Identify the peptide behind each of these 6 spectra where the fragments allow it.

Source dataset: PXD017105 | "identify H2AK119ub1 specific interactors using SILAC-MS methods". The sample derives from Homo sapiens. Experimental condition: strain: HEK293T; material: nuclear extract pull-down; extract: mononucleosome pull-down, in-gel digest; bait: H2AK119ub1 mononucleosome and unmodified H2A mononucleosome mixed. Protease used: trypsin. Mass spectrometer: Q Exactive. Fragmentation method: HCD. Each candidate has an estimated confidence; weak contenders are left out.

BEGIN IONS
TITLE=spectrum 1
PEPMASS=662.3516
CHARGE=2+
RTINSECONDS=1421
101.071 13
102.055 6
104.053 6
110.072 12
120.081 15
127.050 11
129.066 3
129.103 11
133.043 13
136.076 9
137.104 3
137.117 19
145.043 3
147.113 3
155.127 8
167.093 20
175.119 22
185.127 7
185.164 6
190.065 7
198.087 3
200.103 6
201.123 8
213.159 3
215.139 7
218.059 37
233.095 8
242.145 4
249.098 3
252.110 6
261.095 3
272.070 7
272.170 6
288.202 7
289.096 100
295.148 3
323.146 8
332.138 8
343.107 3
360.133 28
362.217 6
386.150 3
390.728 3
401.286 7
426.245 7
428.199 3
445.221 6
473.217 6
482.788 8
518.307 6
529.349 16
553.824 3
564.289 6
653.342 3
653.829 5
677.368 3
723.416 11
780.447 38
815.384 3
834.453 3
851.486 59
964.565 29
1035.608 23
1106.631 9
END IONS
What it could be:
- C(cam)GAALAGH(cam)QLIR [0.75]
Peak assignments: Imm-Q = 101.071, Imm-H = 110.072, int GA = 129.066, a1 = 133.043, y1 = 175.119, int AL = 185.127, a2 = 190.065, int GAA = 200.103, b2 = 218.059, int GH(cam) = 252.110, y2 = 288.202, b3 = 289.096, int H(cam)Q-CO = 295.148, int H(cam)Q = 323.146, a4 = 332.138, b4 = 360.133, y6++ = 390.728, y3 = 401.286, y7++ = 426.245, a5 = 445.221, b5 = 473.217, y8++ = 482.788, y9++ = 518.307, y4 = 529.349, y10++ = 553.824, precursor-H2O++ = 653.342, y6 = 780.447, y7-NH3 = 834.453, y7 = 851.486, y8 = 964.565, y9 = 1035.608, y10 = 1106.631

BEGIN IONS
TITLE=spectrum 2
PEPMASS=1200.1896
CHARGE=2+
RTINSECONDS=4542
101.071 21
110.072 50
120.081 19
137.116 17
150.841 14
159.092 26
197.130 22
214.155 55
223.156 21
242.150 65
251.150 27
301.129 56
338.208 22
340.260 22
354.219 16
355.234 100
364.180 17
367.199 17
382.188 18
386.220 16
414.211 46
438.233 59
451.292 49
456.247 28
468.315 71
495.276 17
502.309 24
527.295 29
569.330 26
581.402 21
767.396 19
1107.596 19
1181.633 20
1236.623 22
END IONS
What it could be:
- QILLLQLDLIEQQQQQLQAK(+8) [0.90]
Taxon: Homo sapiens
Peak assignments: a1 = 101.071, y1-H2O = 137.116, a2 = 214.155, b2 = 242.150, b3-NH3 = 338.208, int ILL = 340.260, y3 = 354.219, b3 = 355.234, b4-NH3 = 451.292, b4 = 468.315, b5 = 581.402, y9 = 1107.596, y10 = 1236.623

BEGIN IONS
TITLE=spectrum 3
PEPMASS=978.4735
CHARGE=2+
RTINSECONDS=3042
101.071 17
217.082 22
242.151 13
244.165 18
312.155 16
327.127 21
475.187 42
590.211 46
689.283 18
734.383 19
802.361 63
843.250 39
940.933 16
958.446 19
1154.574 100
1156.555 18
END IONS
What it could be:
- ESLQDTQPVGVLVDC(cam)C(cam)K(+8) [0.90]
Taxon: Homo sapiens
Peak assignments: Imm-Q = 101.071, b2 = 217.082, int LQ = 242.151, b3-H2O = 312.155, y3 = 475.187, y4 = 590.211, y5 = 689.283, b7 = 802.361, y8 = 958.446, b11 = 1154.574

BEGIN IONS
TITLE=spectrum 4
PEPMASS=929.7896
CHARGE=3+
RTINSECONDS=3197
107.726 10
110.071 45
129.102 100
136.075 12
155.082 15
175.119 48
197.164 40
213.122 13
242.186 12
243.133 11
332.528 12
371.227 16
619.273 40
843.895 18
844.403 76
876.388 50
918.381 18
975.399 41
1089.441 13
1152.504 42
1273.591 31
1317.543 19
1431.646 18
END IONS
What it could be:
- KIEISTIASNYHLEVNPSD(cam)AGNSDR [0.35]
Peak assignments: Imm-H = 110.071, Imm-Y = 136.075, y1 = 175.119, b2 = 242.186, b3 = 371.227, y6 = 619.273, y9 = 975.399, y10 = 1089.441, y21++ = 1152.504, y23++ = 1273.591, y12 = 1317.543

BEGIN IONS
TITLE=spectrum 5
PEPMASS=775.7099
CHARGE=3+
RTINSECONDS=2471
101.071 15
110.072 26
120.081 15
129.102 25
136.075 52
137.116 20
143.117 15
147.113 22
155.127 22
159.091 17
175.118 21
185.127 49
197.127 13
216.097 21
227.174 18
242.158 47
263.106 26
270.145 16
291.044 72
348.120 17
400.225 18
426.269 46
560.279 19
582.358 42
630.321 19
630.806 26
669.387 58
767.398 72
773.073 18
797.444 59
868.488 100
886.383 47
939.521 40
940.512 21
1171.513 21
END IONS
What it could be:
- SWM(ox)HTAGVVDANTAAQSGVGLAR(+10) [0.75]
- SW(ox)MHTAGVVDANTAAQSGVGLAR(+10) [0.15]
Taxon: Homo sapiens
Peak assignments (best match): Imm-Q = 101.071, Imm-H = 110.072, Imm-W = 159.091, y1 = 185.127, int NT = 216.097, y4 = 426.269, y6 = 582.358, y7 = 669.387, y8 = 797.444, y9 = 868.488, b8 = 886.383, y10 = 939.521, b11 = 1171.513

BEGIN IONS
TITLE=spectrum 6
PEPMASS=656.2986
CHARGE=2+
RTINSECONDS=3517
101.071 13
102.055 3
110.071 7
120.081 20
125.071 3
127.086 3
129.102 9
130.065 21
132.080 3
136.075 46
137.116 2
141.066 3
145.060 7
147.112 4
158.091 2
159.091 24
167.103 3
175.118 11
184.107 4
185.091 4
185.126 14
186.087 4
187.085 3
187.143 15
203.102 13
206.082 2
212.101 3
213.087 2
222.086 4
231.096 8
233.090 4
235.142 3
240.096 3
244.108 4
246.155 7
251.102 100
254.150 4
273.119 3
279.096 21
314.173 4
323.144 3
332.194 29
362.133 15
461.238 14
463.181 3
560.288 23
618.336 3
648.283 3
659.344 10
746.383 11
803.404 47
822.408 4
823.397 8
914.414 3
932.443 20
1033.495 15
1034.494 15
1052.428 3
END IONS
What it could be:
- DYTEGWVEFR(+10) [0.99]
Taxon: Homo sapiens
Peak assignments: Imm-E = 102.055, Imm-F = 120.081, Imm-Y = 136.075, Imm-W = 159.091, y1 = 185.126, int TE-CO = 203.102, int TE-H2O = 213.087, int TE = 231.096, int GW = 244.108, a2 = 251.102, b2 = 279.096, y2 = 332.194, b3-H2O = 362.133, y3 = 461.238, y5 = 746.383, y6 = 803.404, y7 = 932.443, y8 = 1033.495, y8 13C = 1034.494